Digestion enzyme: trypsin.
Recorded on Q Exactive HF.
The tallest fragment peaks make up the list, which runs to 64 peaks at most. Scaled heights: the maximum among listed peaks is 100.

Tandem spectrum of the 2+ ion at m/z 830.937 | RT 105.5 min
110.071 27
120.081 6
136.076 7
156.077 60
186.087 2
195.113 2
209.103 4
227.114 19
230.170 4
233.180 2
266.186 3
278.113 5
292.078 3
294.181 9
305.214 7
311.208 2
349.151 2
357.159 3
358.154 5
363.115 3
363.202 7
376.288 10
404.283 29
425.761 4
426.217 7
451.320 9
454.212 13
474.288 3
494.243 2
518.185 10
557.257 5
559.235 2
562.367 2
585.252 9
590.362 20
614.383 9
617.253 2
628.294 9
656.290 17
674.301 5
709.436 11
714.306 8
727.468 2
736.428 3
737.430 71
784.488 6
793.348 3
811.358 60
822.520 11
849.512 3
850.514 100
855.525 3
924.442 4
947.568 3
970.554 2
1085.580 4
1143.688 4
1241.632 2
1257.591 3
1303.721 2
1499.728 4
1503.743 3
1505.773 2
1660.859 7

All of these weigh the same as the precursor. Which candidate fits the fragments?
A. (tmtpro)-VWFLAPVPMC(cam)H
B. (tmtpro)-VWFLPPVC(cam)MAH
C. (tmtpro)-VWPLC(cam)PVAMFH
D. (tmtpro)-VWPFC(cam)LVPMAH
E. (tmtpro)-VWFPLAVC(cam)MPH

(tmtpro)-VWFLPPVC(cam)MAH, option B.

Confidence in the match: firm
Assignments: 110.071 Imm-H, 120.081 Imm-F, 156.077 y1, 195.113 PP internal, 209.103 y2-H2O, 227.114 y2, 292.078 C(cam)M internal, 294.181 PPV internal, 305.214 tag ion, 357.159 PVC(cam) internal, 358.154 y3, 363.115 C(cam)MA internal, 376.288 a1, 404.283 b1, 454.212 PPVC(cam) internal, 518.185 y4, 559.235 PVC(cam)MA internal, 562.367 a2, 585.252 PPVC(cam)M internal, 590.362 b2, 617.253 y5, 656.290 PPVC(cam)MA internal, 709.436 a3, 714.306 y6, 737.430 b3, 811.358 y7, 822.520 a4, 850.514 b4, 924.442 y8, 947.568 b5, 1143.688 b7, 1257.591 y10, 1303.721 b8, 1660.859 precursor